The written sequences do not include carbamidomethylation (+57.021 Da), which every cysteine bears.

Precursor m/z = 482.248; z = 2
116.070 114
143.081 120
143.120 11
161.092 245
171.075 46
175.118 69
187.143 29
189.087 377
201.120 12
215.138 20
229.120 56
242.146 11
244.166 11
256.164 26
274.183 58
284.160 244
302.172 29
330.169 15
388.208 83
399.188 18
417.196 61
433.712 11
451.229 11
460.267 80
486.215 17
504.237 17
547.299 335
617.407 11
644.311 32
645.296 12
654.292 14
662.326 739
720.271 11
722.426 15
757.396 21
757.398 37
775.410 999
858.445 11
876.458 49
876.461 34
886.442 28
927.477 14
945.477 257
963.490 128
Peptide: STLDSWVR, probability 99%
Modifications: none | Calculated monoisotopic mass: 962.4821 Da | Share of listed intensity explained: 84% | Backbone bonds with an ion: 7 of 7 | Neutral mass: 962.481 Da | Order not fixed by the main ion series: none
Fragment assignments: 161.09 (a2+) | 171.08 (b2-H2O+) | 175.12 (y1+) | 187.14 (int TL-CO) | 189.09 (b2+) | 215.14 (int TL) | 229.12 (int LD) | 274.18 (y2+) | 284.16 (b3-H2O+) | 302.17 (b3+) | 330.17 (int TLD) | 388.21 (y6++) | 399.19 (b4-H2O+) | 417.20 (b4+) | 460.27 (y3+) | 486.22 (b5-H2O+) | 504.24 (b5+) | 547.30 (y4+) | 644.31 (y5-H2O+) | 645.30 (y5-NH3+) | 662.33 (y5+) | 757.40 (y6-H2O+) | 775.41 (y6+) | 858.45 (y7-H2O+) | 876.46 (y7+) | 963.49 (prec+)

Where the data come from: Recorded for this sample: organism: Schwanniomyces etchellsii; strain: CECT 11406; material: yeast cells. For digestion, trypsin was used. The mass spectrometer was TripleTOF 6600+.